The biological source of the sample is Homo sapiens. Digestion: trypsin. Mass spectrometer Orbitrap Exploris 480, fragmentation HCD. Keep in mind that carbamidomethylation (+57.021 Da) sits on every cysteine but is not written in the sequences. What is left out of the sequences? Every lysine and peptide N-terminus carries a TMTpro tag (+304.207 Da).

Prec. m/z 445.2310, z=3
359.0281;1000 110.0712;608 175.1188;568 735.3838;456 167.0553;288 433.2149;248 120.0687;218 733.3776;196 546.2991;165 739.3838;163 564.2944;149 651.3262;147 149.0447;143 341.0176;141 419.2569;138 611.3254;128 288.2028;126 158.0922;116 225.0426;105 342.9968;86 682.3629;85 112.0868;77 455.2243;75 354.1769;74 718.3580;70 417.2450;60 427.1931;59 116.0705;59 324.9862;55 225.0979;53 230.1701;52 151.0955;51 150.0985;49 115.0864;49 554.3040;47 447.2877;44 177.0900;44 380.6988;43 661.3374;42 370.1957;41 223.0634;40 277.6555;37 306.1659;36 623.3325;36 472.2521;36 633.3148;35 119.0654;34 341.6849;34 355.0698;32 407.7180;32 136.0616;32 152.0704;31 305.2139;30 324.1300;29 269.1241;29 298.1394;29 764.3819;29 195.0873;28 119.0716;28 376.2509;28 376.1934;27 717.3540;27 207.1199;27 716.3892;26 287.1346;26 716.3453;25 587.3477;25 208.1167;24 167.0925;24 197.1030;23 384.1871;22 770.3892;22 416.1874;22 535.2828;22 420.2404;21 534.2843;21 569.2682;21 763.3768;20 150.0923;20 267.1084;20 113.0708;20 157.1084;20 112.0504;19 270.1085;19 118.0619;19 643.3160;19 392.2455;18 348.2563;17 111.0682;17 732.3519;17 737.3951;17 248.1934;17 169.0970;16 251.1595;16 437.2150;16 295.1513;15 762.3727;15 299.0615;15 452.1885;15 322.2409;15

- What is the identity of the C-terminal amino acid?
  Arginine, R.

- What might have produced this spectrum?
  - SGDSHLGGGSR, probability 99%

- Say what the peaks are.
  [(175.1188, "y1"), (376.1934, "y4"), (433.2149, "y5"), (546.2991, "y6"), (770.3892, "y8"), (392.2455, "b1"), (564.2944, "b3"), (651.3262, "b4"), (157.1084, "y1-18"), (158.0922, "y1-17"), (416.1874, "y5-17"), (633.3148, "b4-18"), (623.3325, "a4"), (110.0712, "immonium H"), (112.0868, "immonium R-17"), (305.2139, "whole tag")]

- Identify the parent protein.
  Integrator complex subunit 13 (INTS13, Q9NVM9), residues 296 to 306.